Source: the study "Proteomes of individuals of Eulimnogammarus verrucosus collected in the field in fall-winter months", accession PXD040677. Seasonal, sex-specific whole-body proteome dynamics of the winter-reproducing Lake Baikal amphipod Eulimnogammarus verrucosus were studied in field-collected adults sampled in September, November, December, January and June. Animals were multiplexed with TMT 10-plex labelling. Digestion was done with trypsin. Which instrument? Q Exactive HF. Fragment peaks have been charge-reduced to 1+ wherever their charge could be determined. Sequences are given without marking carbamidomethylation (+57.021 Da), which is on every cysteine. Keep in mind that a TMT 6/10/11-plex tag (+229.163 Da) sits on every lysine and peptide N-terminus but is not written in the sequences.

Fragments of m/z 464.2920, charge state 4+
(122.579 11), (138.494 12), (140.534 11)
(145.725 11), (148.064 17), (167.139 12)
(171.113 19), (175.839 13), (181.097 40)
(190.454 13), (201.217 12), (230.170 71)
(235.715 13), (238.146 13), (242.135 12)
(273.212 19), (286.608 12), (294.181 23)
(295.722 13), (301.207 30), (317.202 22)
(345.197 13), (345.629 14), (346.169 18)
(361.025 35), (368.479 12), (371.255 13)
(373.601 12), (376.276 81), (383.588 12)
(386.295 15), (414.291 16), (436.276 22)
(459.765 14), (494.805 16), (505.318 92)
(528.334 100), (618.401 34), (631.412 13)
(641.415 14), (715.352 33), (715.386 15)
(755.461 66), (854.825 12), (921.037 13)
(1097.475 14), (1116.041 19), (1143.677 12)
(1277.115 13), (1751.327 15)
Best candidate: ALNLNPTLAVLEK
P(correct): 99%
Modified residues: only the fixed ones
Elemental formula: C79[13C]8H150N18[15N]2O23
Precursor error: -0.2 ppm
Backbone bonds with an ion: 8 of 12
Residues whose order the peaks leave open: P6-V10
Fragment assignments:
171.113	int. AV
230.170	cleaved tag
273.212	a1
301.207	b1
376.276	y1
386.295	a2
414.291	b2
505.318	y2
528.334	b3
618.401	y3
641.415	b4
755.461	b5